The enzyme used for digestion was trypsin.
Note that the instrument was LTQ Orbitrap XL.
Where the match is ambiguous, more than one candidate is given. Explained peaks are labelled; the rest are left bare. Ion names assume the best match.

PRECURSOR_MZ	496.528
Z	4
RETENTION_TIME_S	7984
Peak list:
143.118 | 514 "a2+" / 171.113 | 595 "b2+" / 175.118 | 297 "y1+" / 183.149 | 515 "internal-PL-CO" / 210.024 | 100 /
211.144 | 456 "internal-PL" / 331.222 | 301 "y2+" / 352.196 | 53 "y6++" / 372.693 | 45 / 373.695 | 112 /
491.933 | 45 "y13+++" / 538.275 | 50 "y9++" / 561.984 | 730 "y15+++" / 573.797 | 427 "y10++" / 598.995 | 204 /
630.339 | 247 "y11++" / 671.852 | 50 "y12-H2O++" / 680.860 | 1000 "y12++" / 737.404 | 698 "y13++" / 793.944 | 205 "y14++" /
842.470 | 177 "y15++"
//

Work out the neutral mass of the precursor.
That works out to 1982.083 Da: (m/z − 1.00728) × 4.

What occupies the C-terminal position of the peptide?
Arginine (R)

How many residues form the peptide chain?
It contains 18 residues.

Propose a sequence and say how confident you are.
VAEPLITLAKEDSVAN[+0.9840]RR, 0.95

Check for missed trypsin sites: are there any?
Uncut after K10 and R17; total 2.

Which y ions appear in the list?
y1, y2, y6, y9, y10, y11, y12, y13, y14 and y15.